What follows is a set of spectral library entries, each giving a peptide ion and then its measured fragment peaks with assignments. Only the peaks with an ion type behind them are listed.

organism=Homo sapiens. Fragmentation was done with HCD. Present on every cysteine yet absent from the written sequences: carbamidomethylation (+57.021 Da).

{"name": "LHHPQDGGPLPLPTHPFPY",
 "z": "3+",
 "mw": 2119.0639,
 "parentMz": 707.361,
 "masses": [110.071,120.081,136.076,183.149,211.144,226.118,235.119,251.150,275.125,279.134,318.155,336.166,341.145,370.198,388.209,412.695,421.698,455.187,461.716,470.225,523.256,526.767,534.781,546.303,575.293,580.289,728.349,767.360,824.379,842.389,858.413,939.450,971.505,1024.527,1052.528,1068.551],
 "heights": [0.442,0.071,0.064,0.616,0.211,0.090,0.126,0.217,0.055,1.000,0.132,0.192,0.083,0.211,0.296,0.062,0.355,0.061,0.065,0.762,0.154,0.371,0.056,0.319,0.105,0.296,0.064,0.054,0.146,0.827,0.667,0.071,0.074,0.127,0.439,0.773],
 "ann": ["immonium H","immonium F","immonium Y","internal-PL-CO","internal-PL","internal-PQ","internal-HP","b2","internal-HH","y2","internal-PTH-H2O","internal-PTH","internal-PQD","b3-H2O","b3","b8-H2O^2","b8^2","internal-PQDGG","b9-NH3^2","b9^2","y4","b10^2","y9^2","internal-PLPTH","b11^2","internal-PTHPF","b6","b7-H2O","b8-H2O","b8","y7","b9","y8","a10","b10","y9"]}
Conf.: very high, 98%

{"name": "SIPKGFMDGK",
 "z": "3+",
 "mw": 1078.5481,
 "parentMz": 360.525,
 "masses": [101.108,104.054,120.081,129.103,130.087,147.114,173.129,186.124,187.108,201.124,204.135,205.098,226.156,301.150,307.175,319.162,383.184,391.699,431.216,440.225,450.203,579.259,597.267,654.293,676.313,782.389],
 "heights": [0.012,0.017,0.202,0.593,0.033,0.039,1.000,0.034,0.020,0.088,0.241,0.023,0.082,0.015,0.012,0.062,0.019,0.046,0.013,0.196,0.034,0.028,0.012,0.254,0.045,0.104],
 "ann": ["immonium K","immonium M","immonium F","y1-H2O","y1-NH3","y1","a2","y2-H2O","y2-NH3","b2","y2","internal-GF","internal-PK","y3-H2O","b6-NH3^2","y3","y7-NH3^2","y7^2","y8-H2O^2","y8^2","y4","y5-H2O","y5","y6","internal-PKGFMD","y7"]}
Conf.: very high, 99%